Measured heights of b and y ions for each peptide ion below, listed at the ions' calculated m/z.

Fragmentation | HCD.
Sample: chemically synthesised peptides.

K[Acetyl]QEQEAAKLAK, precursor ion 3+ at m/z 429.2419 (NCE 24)
147.113(26.0) <y1>
218.150(13.0) <y2>
230.168(2.0) <y4(2+)>
265.687(11.0) <y5(2+)>
278.640(8.0) <b4(2+)>
299.171(54.0) <b2>
301.205(38.0) <y6(2+)>
331.234(21.0) <y3>
343.161(19.0) <b5(2+)>
365.727(6.0) <y7(2+)>
378.680(7.0) <b6(2+)>
428.214(29.0) <b3>
429.756(15.0) <y8(2+)>
459.329(23.0) <y4>
478.246(5.0) <b8(2+)>
494.277(100.0) <y9(2+)>
530.366(63.0) <y5>
534.788(20.0) <b9(2+)>
556.273(41.0) <b4>
558.306(53.0) <y10(2+)>
570.306(17.0) <b10(2+)>
601.403(51.0) <y6>
685.315(40.0) <b5>
730.446(22.0) <y7>
756.352(8.0) <b6>
827.389(9.0) <b7>
858.504(3.0) <y8>
955.484(2.0) <b8>

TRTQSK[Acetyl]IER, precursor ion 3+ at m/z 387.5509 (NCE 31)
175.119(45.0) <y1>
209.126(3.0) <y3(2+)>
244.135(2.0) <b4(2+)>
258.156(12.0) <b2>
294.179(2.0) <y4(2+)>
304.162(55.0) <y2>
359.204(8.0) <b3>
417.246(100.0) <y3>
487.262(16.0) <b4>
530.299(6.0) <y8(2+)>
574.294(32.0) <b5>
587.351(22.0) <y4>
674.383(18.0) <y5>
744.400(7.0) <b6>

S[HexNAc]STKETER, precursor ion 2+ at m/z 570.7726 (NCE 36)
175.119(97.0) <y1>
304.162(9.0) <y2>
331.677(21.0) <y5(2+)>
382.201(53.0) <y6(2+)>
405.209(70.0) <y3>
425.717(37.0) <y7(2+)>
534.252(100.0) <y4>
662.347(57.0) <y5>
763.394(51.0) <y6>

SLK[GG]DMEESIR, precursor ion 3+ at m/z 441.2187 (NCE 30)
175.119(34.0) <y1>
188.121(2.0) <y3(2+)>
201.123(25.0) <b2>
279.648(2.0) <b4(2+)>
288.203(14.0) <y2>
345.168(1.0) <b5(2+)>
375.235(68.0) <y3>
443.261(8.0) <b3>
504.278(100.0) <y4>
558.288(7.0) <b4>
561.266(20.0) <y8(2+)>
633.320(60.0) <y5>
689.329(8.0) <b5>
764.361(22.0) <y6>
818.371(4.0) <b6>
879.388(22.0) <y7>

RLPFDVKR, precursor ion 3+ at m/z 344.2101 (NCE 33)
175.119(100.0) <y1>
201.645(25.0) <y3(2+)>
270.192(23.0) <b2>
303.214(78.0) <y2>
315.174(13.0) <b5(2+)>
402.282(18.0) <y3>
514.314(9.0) <b4>
517.309(12.0) <y4>
629.341(41.0) <b5>
664.378(5.0) <y5>

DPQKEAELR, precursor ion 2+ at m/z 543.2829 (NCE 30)
175.119(3.0) <y1>
213.087(2.0) <b2>
288.203(13.0) <y2>
341.146(3.0) <b3>
373.214(2.0) <y6(2+)>
417.246(2.0) <y3>
437.243(4.0) <y7(2+)>
469.241(2.0) <b4>
485.769(100.0) <y8(2+)>
488.283(7.0) <y4>
598.283(1.0) <b5>
617.325(17.0) <y5>
745.420(20.0) <y6>
798.363(3.0) <b7>
873.479(6.0) <y7>

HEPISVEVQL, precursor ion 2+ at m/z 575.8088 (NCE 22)
132.102(17.0) <y1>
260.160(45.0) <y2>
267.109(5.0) <b2>
332.177(5.0) <b6(2+)>
359.229(10.0) <y3>
396.698(34.0) <b7(2+)>
446.232(60.0) <b8(2+)>
477.246(10.0) <b4>
488.271(5.0) <y4>
510.261(25.0) <b9(2+)>
564.278(4.0) <b5>
663.346(24.0) <b6>
674.372(2.0) <y6>
792.389(100.0) <b7>
884.509(3.0) <y8>
891.457(84.0) <b8>
1019.516(21.0) <b9>

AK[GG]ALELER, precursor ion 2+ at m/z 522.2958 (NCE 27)
175.119(6.0) <y1>
304.162(4.0) <y2>
314.182(19.0) <b2>
385.219(9.0) <b3>
417.246(8.0) <y3>
486.777(19.0) <y7(2+)>
498.303(4.0) <b4>
546.288(14.0) <y4>
627.346(2.0) <b5>
659.372(28.0) <y5>
730.409(100.0) <y6>
740.430(2.0) <b6>
869.473(2.0) <b7>

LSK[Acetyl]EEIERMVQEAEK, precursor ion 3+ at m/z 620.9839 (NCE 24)
147.113(4.0) <y1>
201.123(11.0) <b2>
347.193(1.0) <y3>
371.229(2.0) <b3>
495.755(3.0) <y8(2+)>
500.271(2.0) <b4>
514.275(1.0) <b8(2+)>
560.277(4.0) <y9(2+)>
579.795(1.0) <b9(2+)>
604.294(4.0) <y5>
616.819(8.0) <y10(2+)>
629.314(3.0) <b5>
681.340(17.0) <y11(2+)>
703.362(2.0) <y6>
745.861(52.0) <y12(2+)>
757.880(4.0) <b12(2+)>
830.914(73.0) <y13(2+)>
874.430(100.0) <y14(2+)>
1257.651(1.0) <b10>